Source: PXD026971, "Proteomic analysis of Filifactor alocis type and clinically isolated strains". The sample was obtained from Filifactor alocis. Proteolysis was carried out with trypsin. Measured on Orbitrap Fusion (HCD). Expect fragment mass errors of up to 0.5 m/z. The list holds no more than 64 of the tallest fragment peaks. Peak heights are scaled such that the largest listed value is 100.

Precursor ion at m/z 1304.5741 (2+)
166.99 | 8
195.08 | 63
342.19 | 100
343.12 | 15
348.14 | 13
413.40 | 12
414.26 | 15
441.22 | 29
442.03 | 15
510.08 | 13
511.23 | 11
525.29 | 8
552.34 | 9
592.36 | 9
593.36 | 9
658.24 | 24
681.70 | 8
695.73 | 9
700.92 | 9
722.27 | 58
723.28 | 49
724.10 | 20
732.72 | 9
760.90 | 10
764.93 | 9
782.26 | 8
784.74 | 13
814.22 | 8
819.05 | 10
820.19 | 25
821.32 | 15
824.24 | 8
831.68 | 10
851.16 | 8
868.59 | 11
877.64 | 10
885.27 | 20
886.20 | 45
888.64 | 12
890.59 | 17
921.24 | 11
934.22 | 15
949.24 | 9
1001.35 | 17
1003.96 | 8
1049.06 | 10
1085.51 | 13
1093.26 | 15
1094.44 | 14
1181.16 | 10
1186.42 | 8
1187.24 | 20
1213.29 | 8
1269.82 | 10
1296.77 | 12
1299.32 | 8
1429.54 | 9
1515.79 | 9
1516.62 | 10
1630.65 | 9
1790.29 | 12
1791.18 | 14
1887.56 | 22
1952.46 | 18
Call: GHFVTDYGTDSIESVDYPDYAEK
Match confidence: firm
Modified residues: none
Chemical formula: C116H162N26O43
Precursor mass error: +1.8 ppm
Share of listed intensity explained: 43%
Bond coverage: 11 of 22
Taxon: Filifactor alocis
Precursor neutral mass: 2607.134 Da
Ion assignments: y4+ at 510.08, y6+ +PD at 722.27, y7+ +Y at 885.27, y10+ +SVD at 1186.42, y11++ +E at 658.24, y13+ +SI at 1515.79, y14+ +D at 1630.65, b2+ +GH at 195.08, b3+ +F at 342.19, b4+ +V at 441.22, b7+ +TDY at 820.19, b10+ +GTD at 1093.26, y16-H2O++ at 886.20, a2+ at 166.99, b7+ isotope at 821.32, y13+ isotope at 1516.62